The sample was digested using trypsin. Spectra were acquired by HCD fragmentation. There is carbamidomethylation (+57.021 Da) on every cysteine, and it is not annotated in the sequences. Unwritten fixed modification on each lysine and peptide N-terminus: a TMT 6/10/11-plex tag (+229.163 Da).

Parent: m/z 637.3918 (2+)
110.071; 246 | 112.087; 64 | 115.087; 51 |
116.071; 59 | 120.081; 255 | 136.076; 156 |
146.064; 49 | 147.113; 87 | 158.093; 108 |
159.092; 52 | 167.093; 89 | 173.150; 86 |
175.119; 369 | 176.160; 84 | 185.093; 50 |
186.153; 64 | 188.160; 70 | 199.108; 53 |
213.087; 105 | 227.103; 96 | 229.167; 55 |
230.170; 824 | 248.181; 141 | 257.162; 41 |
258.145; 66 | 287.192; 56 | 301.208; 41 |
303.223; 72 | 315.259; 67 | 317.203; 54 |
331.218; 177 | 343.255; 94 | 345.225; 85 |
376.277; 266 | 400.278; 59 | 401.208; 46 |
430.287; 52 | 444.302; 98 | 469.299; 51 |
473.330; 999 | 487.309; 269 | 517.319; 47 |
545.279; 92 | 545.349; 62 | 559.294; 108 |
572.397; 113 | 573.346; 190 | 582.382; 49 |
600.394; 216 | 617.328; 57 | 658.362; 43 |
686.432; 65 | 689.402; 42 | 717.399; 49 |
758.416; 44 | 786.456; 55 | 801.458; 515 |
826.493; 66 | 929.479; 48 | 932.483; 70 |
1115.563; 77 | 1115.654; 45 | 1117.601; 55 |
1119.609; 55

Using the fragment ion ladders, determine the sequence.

For the precursor at m/z 637.3918 in charge state 2+, the neutral mass is 1272.769 Da.

In the b series, reading runs from the N-terminus and begins at a proton (1.007):
b1 331.218: +330.211 = T with the terminal +229.16
b2 444.302: +113.084 = L/I
b3 573.346: +129.044 = E
b4 686.432: +113.086 = L/I
b5 801.458: +115.026 = D
End of the b ladder to MH+ - H2O: 454.31 = a mass that would fit K(+229.16) + P

These singly charged ions give only part of the sequence: TLELD<454.31>. Mass does not tell L from I, so L stands for either.

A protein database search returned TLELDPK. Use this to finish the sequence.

The gap of 454.31 is PK(tmt), calculated 454.311.
Its calculated mass is 1272.769 Da, and the precursor gives 1272.769.

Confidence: 0.98
Assigned peaks: 376.277 y1, 473.330 y2, 331.218 b1, 444.302 b2, 573.346 b3, 686.432 b4, 801.458 b5, 303.223 a1, 545.349 a3, 230.170 tag ion